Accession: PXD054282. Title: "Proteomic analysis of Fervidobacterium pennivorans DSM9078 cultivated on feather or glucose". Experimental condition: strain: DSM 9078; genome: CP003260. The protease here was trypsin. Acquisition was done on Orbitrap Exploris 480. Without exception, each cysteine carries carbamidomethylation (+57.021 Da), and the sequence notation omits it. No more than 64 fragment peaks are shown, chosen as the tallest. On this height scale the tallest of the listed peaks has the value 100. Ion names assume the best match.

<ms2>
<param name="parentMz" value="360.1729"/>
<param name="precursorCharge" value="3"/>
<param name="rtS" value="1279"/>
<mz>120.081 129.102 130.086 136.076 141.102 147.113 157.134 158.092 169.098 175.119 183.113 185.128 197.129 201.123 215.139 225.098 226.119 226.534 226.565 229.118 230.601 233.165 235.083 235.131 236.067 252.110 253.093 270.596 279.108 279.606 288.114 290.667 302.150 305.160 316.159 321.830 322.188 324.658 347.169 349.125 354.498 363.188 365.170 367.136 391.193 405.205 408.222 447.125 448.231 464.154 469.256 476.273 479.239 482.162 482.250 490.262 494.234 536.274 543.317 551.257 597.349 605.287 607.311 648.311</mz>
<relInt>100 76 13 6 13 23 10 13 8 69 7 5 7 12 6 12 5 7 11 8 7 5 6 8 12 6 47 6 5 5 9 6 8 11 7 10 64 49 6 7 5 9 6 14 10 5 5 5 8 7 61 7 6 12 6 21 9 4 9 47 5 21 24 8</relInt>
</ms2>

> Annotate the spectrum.
y1 +R at 175.119, y2 +F at 322.188, y3 +F at 469.256, y3++ at 235.131, y4 +K at 597.349, y7+++ +HND at 321.830, b2 +DH at 253.093, b3 +N at 367.136, b4 +D at 482.162, y1-NH3 at 158.092, y2-NH3 at 305.160, y4-NH3++ at 290.667, y6-NH3++ at 405.205, b2-H2O at 235.083, b3-H2O at 349.125, b4-H2O at 464.154, a2 at 225.098, precursor-NH3+++ at 354.498, int. HN at 252.110, imm. F at 120.081

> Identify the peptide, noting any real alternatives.
DHNDKFFR
Conf.: 0.99